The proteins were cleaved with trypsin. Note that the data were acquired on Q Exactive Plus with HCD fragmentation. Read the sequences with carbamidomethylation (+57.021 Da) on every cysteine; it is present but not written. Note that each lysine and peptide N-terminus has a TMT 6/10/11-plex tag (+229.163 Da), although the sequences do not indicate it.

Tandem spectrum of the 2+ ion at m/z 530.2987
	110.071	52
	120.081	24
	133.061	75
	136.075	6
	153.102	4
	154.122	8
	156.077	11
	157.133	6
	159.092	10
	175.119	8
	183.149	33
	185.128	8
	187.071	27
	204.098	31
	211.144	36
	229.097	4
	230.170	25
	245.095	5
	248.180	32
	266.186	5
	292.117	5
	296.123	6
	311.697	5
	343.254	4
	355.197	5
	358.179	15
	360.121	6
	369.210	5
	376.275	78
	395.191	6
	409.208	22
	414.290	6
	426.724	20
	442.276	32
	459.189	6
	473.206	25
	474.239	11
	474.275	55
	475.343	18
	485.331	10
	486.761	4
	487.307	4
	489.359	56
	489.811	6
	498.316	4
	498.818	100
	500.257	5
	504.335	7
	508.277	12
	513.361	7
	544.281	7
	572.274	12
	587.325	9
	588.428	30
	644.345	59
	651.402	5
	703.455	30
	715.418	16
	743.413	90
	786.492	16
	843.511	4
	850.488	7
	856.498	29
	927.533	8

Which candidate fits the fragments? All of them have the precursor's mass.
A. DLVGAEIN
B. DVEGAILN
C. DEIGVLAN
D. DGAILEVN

Candidate C. Matching b and y ions: 2 for A, 2 for B, 8 for C and 2 for D.

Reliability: very strong
Identified fragments: 133.061 = y1 | 204.098 = y2 | 474.239 = b2 | 587.325 = b3 | 644.345 = b4 | 743.413 = b5 | 856.498 = b6 | 927.533 = b7 | 187.071 = y2-NH3 | 715.418 = a5 | 230.170 = tag ion